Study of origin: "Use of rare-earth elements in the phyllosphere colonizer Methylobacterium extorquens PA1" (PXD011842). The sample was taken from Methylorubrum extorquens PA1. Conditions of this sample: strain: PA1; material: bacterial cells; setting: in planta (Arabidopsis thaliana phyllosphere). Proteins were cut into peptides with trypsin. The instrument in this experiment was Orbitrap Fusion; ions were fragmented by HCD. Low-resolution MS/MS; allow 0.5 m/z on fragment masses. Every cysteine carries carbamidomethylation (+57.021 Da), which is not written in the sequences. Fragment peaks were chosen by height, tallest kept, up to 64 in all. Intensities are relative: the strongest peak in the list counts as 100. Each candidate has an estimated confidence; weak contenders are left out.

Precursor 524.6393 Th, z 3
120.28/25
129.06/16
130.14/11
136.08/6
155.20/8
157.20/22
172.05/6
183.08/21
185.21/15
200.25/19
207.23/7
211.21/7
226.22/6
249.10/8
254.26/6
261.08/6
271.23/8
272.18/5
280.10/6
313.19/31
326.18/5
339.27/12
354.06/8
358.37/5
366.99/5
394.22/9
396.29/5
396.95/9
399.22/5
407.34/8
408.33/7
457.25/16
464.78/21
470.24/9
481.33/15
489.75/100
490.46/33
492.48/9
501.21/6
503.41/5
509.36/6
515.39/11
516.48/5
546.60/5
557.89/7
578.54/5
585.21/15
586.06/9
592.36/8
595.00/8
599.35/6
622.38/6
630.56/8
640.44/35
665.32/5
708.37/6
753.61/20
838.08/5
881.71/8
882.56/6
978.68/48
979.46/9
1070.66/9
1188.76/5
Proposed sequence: LAQAPLPGAIGIGHTR
How sure: 0.99
Modifications: none | Precursor mass error: +1.1 ppm | Backbone bonds with an ion: 10 of 15 | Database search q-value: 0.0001 | Species: Methylorubrum extorquens | Measured neutral mass: 1570.896 Da | Order not fixed by the main ion series: L1-A2, G8-A9, G11-I12, H14-R16
Matched peaks:
m/z 157.20: a2 or y1-H2O
m/z 185.21: b2
m/z 207.23: y3^2
m/z 313.19: b3
m/z 396.29: y3-NH3
m/z 470.24: y4
m/z 481.33: b5
m/z 489.75: y10^2
m/z 546.60: y11^2
m/z 595.00: y12^2
m/z 622.38: y6-H2O
m/z 630.56: y13^2
m/z 640.44: y6
m/z 753.61: y7
m/z 881.71: y9
m/z 882.56: y9+i
m/z 978.68: y10
m/z 1188.76: y12